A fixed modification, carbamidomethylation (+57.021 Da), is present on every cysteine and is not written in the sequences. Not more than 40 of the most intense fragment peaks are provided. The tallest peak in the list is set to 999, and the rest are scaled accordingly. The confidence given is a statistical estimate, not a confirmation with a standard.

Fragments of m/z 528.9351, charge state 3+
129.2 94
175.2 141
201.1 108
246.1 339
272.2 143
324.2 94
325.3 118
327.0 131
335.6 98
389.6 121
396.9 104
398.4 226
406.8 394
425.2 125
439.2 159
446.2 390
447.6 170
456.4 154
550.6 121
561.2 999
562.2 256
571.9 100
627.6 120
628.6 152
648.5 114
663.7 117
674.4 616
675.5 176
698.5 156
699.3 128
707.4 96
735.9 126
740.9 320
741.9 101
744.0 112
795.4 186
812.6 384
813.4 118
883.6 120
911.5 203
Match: NGCRPINVLDAEAR, 0.99
Modifications: only the fixed ones
Chemical formula: C64H109N23O22S
Intensity explained: 59%
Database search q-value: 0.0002
Protein: Valine--tRNA ligase (valS, A0AAX3WGP4)
Protein positions: 295-308
Protein's organism: Methylorubrum extorquens
Residues the ladder does not order: R4-N7, A11-E12
Fragment ions: {"175.2": "y1", "246.1": "y2", "406.8": "b7^2", "446.2": "y4", "456.4": "b8^2", "561.2": "y5", "562.2": "y5 isotope", "627.6": "y11^2", "674.4": "y6", "675.5": "y6 isotope", "698.5": "b6 or y12-18^2", "707.4": "y12^2", "735.9": "y13^2", "812.6": "b7", "813.4": "b7 isotope", "911.5": "b8"}

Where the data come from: organism=Methylorubrum extorquens PA1. Sample conditions: strain: PA1; material: bacterial cells. The proteins were cleaved with trypsin. These are HCD spectra acquired on Orbitrap Fusion. Expect fragment mass errors of up to 0.5 m/z.